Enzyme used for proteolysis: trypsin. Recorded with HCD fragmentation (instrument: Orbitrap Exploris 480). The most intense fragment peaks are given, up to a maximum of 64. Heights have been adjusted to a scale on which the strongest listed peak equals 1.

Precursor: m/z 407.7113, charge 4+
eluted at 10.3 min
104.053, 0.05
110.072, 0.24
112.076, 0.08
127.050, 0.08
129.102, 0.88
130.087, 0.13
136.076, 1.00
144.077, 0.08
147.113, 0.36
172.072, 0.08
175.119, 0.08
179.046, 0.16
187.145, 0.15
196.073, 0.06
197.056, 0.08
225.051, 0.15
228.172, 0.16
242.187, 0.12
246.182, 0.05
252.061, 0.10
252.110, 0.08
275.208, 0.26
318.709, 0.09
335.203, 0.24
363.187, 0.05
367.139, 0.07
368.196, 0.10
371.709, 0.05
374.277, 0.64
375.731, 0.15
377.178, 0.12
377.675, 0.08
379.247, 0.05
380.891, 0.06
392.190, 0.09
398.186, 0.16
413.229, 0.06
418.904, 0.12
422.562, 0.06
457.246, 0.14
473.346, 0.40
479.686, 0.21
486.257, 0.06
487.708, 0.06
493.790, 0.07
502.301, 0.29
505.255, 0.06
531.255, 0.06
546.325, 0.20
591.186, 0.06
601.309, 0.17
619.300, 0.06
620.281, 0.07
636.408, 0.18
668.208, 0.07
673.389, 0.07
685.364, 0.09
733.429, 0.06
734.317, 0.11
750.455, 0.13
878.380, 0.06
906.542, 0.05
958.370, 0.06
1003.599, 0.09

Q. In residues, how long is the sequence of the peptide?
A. 15 residues in total.

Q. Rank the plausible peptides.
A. NGSDNHPGVNYVVKK (0.99)

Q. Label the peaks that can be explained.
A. 147.113 = y1, 275.208 = y2, 374.277 = y3, 473.346 = y4, 636.408 = y5, 318.709 = y5 2+, 750.455 = y6, 375.731 = y6 2+, 906.542 = y8, 1003.599 = y9, 502.301 = y9 2+, 335.203 = y9 3+, 380.891 = y10 3+, 418.904 = y11 3+, 685.364 = y12 2+, 457.246 = y12 3+, 486.257 = y13 3+, 172.072 = b2, 878.380 = b9, 129.102 = y1-H2O, 130.087 = y1-NH3, 733.429 = y6-NH3, 493.790 = y9-NH3 2+, 487.708 = b10-H2O 2+, 144.077 = a2, 228.172 = internal VK, 252.110 = internal NH, 367.139 = internal DNH, 368.196 = internal PGVN, 531.255 = internal PGVNY, 110.072 = immonium H, 136.076 = immonium Y

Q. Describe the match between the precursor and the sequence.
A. Since the calculated m/z is 407.7101, the error works out to +2.9 ppm.

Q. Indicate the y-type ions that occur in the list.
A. y1, y2, y3, y4, y5, y6, y8, y9, y10, y11, y12 and y13.